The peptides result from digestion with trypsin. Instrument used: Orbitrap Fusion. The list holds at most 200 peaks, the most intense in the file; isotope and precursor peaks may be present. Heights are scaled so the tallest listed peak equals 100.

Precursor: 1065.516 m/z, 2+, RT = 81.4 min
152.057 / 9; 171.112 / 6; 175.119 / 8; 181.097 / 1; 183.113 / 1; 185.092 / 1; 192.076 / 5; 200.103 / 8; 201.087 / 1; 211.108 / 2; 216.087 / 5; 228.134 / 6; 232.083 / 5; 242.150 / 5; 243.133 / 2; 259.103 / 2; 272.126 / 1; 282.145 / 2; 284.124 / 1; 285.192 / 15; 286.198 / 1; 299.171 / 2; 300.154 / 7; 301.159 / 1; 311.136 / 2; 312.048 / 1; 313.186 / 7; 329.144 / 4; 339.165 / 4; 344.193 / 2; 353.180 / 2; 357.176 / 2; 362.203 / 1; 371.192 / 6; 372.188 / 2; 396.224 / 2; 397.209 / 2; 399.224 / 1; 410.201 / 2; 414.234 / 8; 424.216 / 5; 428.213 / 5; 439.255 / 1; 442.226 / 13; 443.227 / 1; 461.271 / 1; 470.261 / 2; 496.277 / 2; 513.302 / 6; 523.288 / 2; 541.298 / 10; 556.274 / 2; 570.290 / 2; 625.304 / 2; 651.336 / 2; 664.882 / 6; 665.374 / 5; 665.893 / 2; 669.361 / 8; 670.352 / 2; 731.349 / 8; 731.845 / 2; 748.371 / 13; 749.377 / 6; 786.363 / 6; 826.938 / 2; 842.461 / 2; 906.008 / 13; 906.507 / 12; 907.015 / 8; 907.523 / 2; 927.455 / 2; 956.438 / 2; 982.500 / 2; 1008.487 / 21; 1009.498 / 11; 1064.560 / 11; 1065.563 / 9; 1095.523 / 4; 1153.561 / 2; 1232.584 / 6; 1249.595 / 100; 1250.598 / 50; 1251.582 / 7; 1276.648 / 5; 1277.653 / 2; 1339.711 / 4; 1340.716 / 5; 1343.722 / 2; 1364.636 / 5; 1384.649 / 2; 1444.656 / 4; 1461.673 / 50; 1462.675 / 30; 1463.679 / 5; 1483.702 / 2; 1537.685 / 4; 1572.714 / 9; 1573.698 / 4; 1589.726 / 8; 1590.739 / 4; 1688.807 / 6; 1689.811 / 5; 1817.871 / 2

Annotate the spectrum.
y1+ +R: 175.12
y7+: 748.37
y9+ +PY: 1008.49
y10+ +S: 1095.52
y12+ +PG: 1249.60
y12++: 625.30
y13+ +D: 1364.64
y14+ +P: 1461.67
y14++: 731.35
y15+ +Q: 1589.73
y16+ +V: 1688.81
y17+ +E: 1817.87
b3+ +AAG: 200.10
b4+ +I: 313.19
b5+ +E: 442.23
b6+ +V: 541.30
b7+ +Q: 669.36
y12-NH3+: 1232.58
y14-NH3+: 1444.66
y15-NH3+: 1572.71
y15-H2O++: 786.36
b5-H2O+: 424.22
b6-H2O+: 523.29
b7-H2O+: 651.34
a4+: 285.19
a5+: 414.23
a6+: 513.30
internal GI: 171.11
internal SP: 185.09
internal VQ: 228.13
internal AGI: 242.15
internal IE: 243.13
internal NGS: 259.10
internal GIE-H2O: 282.15
internal GIE: 300.15
internal PGSP: 339.17
internal EVQ: 357.18
internal AGIE: 371.19
internal GIEV: 399.22
internal IEVQ: 470.26
a4+ isotope: 286.20
internal GIE isotope: 301.16
b5+ isotope: 443.23
y14++ isotope: 731.85
y7+ isotope: 749.38
y9+ isotope: 1009.50
y12+ isotope: 1250.60
y14+ isotope: 1462.68
y14+ 2nd isotope: 1463.68
y15+ isotope: 1590.74
y16+ isotope: 1689.81

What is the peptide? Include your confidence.
AAGIEVQPDPGSPYPNGSFAR (confident, 99%)

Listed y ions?
y1, y7, y9, y10, y12, y13, y14, y15, y16 and y17.

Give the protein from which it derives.
Glyoxalase family protein (SPO0721, Q5LVI0, Ruegeria pomeroyi), residues 86 to 106.